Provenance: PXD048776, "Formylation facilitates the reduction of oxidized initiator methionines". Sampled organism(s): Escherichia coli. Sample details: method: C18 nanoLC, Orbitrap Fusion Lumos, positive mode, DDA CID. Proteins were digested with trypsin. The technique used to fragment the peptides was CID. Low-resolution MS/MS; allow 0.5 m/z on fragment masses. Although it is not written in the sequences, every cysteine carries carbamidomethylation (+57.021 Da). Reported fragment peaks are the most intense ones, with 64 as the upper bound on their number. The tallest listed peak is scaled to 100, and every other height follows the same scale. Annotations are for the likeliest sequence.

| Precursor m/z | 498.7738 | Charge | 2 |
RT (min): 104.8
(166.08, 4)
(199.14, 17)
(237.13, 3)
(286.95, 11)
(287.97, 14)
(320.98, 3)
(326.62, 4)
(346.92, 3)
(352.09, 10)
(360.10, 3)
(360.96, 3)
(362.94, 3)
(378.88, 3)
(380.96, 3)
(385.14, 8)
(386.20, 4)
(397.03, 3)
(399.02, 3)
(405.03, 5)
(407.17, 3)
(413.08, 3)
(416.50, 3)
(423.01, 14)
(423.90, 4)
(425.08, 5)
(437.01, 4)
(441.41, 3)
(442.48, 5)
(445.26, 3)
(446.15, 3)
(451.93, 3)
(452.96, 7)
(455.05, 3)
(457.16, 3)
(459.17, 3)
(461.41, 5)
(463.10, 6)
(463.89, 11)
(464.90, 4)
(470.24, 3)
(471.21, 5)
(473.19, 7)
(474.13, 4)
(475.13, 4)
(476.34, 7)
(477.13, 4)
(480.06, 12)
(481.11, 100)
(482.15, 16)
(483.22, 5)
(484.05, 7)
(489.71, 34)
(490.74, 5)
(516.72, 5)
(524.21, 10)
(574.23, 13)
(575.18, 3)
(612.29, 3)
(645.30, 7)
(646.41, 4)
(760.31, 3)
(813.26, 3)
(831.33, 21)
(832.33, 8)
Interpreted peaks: 166.08 = y1, 352.09 = y3, 423.01 = y4, 524.21 = y5, 360.10 = b3, 473.19 = b4, 574.23 = b5, 645.30 = b6, 760.31 = b7, 831.33 = b8, 405.03 = y4-H2O, 813.26 = b8-H2O, 445.26 = a4, 489.71 = p-H2O 2+, 423.90 = y4 isotope, 575.18 = b5 isotope, 646.41 = b6 isotope, 832.33 = b8 isotope
Possible identities:
#1 VIFLTADAF (prob. 99%)
Theoretical neutral mass: 995.5328 Da | Mass error: +0.3 ppm | Intensity explained: 32% | Bond coverage: 6 of 8 | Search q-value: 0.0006 | Source protein: Phosphoenolpyruvate carboxykinase (ATP) (pckA, Q8X733) | Protein's organism: Escherichia coli | Observed mass: 995.533 Da | Residues whose order the peaks leave open: V1-F3